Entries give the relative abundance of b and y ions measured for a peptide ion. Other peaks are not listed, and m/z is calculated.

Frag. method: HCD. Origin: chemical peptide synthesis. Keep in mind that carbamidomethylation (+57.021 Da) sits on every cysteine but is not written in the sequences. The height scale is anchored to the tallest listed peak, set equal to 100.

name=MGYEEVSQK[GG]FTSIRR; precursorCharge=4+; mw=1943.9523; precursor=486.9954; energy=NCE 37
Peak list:
175.12[31](y1)  189.07[8](b2)  266.17[1](y4²⁺)  316.70[5](y5²⁺)  331.22[2](y2)
352.13[9](b3)  390.23[22](y6²⁺)  412.90[2](y9³⁺)  444.30[1](y3)  481.18[5](b4)
511.30[29](y7²⁺)  531.34[4](y4)  575.33[20](y8²⁺)  610.22[5](b5)  618.84[100](y9²⁺)
632.38[4](y5)  668.38[44](y10²⁺)  732.90[55](y11²⁺)  797.42[54](y12²⁺)  1021.59[1](y7)
END

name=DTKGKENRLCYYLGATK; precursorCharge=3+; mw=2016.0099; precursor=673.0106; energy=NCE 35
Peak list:
147.11[100](y1)  173.09[6](b3²⁺)  217.08[17](b2)  248.16[79](y2)  319.20[17](y3)
345.18[4](b3)  376.22[41](y4)  402.20[7](b4)  465.24[2](b8²⁺)  488.23[4](y8²⁺)
489.30[16](y5)  521.79[2](b9²⁺)  530.29[4](b5)  601.80[6](b10²⁺)  652.37[7](y6)
659.34[4](b6)  679.85[15](y11²⁺)  683.33[12](b11²⁺)  744.37[16](y12²⁺)  764.86[20](b12²⁺)
773.38[3](b7)  808.42[15](y13²⁺)  815.43[7](y7)  821.41[6](b13²⁺)  836.93[78](y14²⁺)
849.92[14](b14²⁺)  885.44[8](b15²⁺)  900.97[14](y15²⁺)  935.96[3](b16²⁺)  975.46[3](y8)
1088.54[3](y9)
END

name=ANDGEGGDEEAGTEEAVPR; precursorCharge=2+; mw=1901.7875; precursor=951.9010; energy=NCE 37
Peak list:
175.12[30](y1)  186.09[10](b2)  272.17[100](y2)  301.11[12](b3)  371.24[16](y3)
442.28[27](y4)  571.32[20](y5)  700.36[9](y6)  801.41[12](y7)  858.43[46](y8)
929.47[58](y9)  1058.51[26](y10)  1187.55[30](y11)  1302.58[11](y12)  1359.60[20](y13)
1416.62[53](y14)  1602.69[8](y16)
END